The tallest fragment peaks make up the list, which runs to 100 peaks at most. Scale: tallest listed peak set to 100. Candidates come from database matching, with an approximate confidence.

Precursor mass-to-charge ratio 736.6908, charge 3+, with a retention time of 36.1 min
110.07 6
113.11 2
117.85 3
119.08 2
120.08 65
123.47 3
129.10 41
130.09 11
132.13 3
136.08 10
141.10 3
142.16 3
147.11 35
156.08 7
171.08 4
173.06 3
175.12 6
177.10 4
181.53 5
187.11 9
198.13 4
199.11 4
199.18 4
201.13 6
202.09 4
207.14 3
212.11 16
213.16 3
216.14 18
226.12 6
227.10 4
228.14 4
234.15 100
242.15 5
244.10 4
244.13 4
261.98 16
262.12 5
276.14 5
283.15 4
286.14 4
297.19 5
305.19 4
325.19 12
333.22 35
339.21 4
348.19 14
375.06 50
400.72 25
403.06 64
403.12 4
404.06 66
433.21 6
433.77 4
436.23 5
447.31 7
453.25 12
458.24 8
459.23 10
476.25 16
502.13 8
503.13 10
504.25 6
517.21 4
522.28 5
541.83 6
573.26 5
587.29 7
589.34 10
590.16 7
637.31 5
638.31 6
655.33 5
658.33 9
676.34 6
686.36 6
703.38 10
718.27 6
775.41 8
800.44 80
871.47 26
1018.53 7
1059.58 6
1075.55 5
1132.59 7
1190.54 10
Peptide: FGLDATAVGDEGGFAPNIQSNK
Certainty: 99%
Calculated mass: 2207.0495 Da
Error: +0.5 ppm
Matched intensity: 44%
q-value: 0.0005
Neutral mass: 2207.051 Da
Stretches of unproven order: F1-D4, T6-A7, G9-E11, S20-N21
Explained peaks:
mz,ion
120.08,F immonium
129.10,y1-18
130.09,y1-17
147.11,y1
177.10,a2
228.14,int(AVG)
244.10,int(EGG)
244.13,y2-17
262.12,int(GGF)
276.14,int(GFA)
286.14,int(GLD)
325.19,int(PNI)
348.19,y3
400.72,y7^2
433.21,b4
453.25,int(PNIQ)
458.24,y4-18
459.23,y4-17
476.25,y4
504.25,b5
587.29,b6-18
589.34,y5
658.33,b7-18
676.34,b7
686.36,y6-17
703.38,y6
775.41,b8
800.44,y7
871.47,y8
1132.59,y11
1190.54,b13

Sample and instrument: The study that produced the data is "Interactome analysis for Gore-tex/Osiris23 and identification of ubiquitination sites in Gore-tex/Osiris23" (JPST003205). The sample analysed here came from Drosophila melanogaster. Sample conditions: strain: Schneider 2 (S2) cells; material: cultured cells; medium: Sf-900II serum-free medium. Peptides were produced with trypsin as the protease.